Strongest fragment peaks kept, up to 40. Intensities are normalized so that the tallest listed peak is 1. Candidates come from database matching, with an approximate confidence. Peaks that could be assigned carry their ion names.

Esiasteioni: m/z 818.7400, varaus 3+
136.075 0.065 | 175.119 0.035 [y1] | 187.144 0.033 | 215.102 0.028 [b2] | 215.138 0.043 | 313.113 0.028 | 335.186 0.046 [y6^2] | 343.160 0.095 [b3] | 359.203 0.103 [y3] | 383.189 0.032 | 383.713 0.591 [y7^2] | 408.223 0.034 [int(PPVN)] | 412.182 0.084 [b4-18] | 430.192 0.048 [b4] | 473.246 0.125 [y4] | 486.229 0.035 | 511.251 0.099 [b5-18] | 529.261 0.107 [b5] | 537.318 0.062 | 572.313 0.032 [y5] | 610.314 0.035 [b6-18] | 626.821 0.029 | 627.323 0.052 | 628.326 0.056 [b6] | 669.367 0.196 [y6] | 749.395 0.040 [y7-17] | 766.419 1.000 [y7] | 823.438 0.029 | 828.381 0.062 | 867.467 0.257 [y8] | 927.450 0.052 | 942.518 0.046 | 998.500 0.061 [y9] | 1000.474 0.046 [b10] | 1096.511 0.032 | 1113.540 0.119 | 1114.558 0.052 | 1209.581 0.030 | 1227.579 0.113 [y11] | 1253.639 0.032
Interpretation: VDQSVVNSGNLLNDMTPPVNPSR via the M+1 peak (90%)
Modified residues: none
Chemical formula: C102H169N31O37S
Monoisotopic mass: 2452.2016 Da
Cleavages seen: 15 of 22
From protein: Calnexin (CANX, P27824)
Location: 252-274
Organism: Homo sapiens

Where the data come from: Sample origin: Homo sapiens. The data were collected using HCD fragmentation.